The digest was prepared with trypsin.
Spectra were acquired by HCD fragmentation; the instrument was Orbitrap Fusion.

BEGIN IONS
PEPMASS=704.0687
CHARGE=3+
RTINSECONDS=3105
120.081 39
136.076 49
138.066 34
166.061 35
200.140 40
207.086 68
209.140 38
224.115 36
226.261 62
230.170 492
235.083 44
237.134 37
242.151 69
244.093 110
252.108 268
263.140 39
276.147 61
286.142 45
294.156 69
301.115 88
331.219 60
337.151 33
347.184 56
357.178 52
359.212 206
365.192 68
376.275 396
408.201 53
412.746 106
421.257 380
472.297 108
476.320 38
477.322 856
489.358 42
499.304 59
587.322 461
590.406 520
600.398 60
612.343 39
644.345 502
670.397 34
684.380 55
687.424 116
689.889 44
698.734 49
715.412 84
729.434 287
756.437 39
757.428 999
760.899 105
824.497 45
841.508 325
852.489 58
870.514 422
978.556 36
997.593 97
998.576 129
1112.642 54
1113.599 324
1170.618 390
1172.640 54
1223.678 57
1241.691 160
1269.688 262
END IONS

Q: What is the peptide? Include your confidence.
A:
1. (+229.16)-ELDGIIQDGVHNITK(+229.16) | 99%

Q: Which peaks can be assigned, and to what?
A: internal-VH-CO (209.140), internal-HN-CO (224.115), whole tag (230.170), internal-VH (237.134), internal-IQ (242.151), internal-QD (244.093), internal-HN (252.108), internal-LDG (286.142), internal-GVH (294.156), internal-QDG (301.115), a1 (331.219), internal-IQD (357.178), b1 (359.212), internal-HNI (365.192), y1 (376.275), internal-GVHN (408.201), y5-NH3++ (412.746), y5++ (421.257), b2 (472.297), y2 (477.322), y7++ (499.304), b3 (587.322), y3 (590.406), b4 (644.345), y4-NH3 (687.424), a5 (729.434), b5 (757.428), b12++ (760.899), y5 (841.508), b6 (870.514), y7 (997.593), b7 (998.576), b8 (1113.599), b9 (1170.618), a10 (1241.691), b10 (1269.688)

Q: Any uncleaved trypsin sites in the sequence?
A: There are none.

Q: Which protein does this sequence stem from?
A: ATP-dependent RNA helicase SUPV3L1, mitochondrial (SUPV3L1, Q8IYB8), residues 661 to 675.